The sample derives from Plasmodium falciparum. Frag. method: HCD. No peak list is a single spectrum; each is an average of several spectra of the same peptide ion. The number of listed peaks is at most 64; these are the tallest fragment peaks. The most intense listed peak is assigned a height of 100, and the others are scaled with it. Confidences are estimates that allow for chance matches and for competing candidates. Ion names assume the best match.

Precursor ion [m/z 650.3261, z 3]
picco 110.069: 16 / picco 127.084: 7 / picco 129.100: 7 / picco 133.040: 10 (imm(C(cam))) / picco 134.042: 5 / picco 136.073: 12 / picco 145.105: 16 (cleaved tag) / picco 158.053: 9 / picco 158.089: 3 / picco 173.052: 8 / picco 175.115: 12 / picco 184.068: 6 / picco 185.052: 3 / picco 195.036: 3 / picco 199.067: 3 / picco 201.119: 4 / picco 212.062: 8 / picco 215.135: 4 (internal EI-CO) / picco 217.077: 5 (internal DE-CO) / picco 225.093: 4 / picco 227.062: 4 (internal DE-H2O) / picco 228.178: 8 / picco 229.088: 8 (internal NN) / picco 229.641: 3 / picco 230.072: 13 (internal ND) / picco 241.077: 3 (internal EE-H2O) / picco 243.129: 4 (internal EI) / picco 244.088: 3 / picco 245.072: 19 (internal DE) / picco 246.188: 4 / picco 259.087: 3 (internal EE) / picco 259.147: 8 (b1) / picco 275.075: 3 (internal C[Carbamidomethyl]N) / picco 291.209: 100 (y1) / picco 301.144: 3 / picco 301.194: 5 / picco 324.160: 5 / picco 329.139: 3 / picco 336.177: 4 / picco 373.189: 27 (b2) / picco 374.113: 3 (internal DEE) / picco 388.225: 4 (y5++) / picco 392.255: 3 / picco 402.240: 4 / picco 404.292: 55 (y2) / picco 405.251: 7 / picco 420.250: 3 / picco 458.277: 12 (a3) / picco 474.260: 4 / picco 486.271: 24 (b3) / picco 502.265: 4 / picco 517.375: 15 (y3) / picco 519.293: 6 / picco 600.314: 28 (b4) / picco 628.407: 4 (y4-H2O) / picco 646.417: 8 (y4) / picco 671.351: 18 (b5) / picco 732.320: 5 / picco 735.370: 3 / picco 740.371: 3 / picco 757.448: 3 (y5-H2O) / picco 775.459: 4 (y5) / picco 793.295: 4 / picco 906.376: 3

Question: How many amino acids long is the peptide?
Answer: Peptide length = 14 residues.

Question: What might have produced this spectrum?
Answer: [iTRAQ4plex]-NNINAC[Carbamidomethyl]NNDEEIIK[iTRAQ4plex]
Certainty: firm, 99%

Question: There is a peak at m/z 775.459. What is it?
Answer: That peak, m/z 775.459, is y5: the last 5 residues (EEIIK), charge 1+.

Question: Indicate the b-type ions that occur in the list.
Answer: b1, b2, b3, b4 and b5.